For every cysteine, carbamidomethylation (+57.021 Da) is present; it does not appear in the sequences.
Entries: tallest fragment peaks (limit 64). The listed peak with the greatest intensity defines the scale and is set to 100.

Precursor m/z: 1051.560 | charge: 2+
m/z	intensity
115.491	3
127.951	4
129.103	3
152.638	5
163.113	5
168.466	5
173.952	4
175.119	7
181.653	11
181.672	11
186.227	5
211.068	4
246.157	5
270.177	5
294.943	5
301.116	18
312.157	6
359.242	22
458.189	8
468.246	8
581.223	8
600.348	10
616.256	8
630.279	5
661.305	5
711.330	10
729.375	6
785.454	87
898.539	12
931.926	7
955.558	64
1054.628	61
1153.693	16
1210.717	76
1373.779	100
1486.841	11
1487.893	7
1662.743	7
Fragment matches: 175.119: y1; 246.157: y2; 359.242: y3; 785.454: y7; 898.539: y8; 955.558: y9; 1054.628: y10; 1153.693: y11; 1210.717: y12; 1373.779: y13; 301.116: b3; 616.256: b6; 711.330: b7-H2O
Proposed peptides:
1. ANDVDTIYGVVGIPITDLAR - 0.99
Theoretical neutral mass: 2101.1055 Da; Matched intensity: 76%; Cleavages seen: 12 of 19; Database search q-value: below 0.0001; Observed mass: 2101.105 Da; Residues the ladder does not order: A1-D3, V4-T6, P14-D17

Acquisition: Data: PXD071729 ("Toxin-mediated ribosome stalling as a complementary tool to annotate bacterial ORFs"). Organism: Mycobacterium tuberculosis H37Rv. The sample was digested using trypsin. Acquisition was done on Orbitrap Eclipse.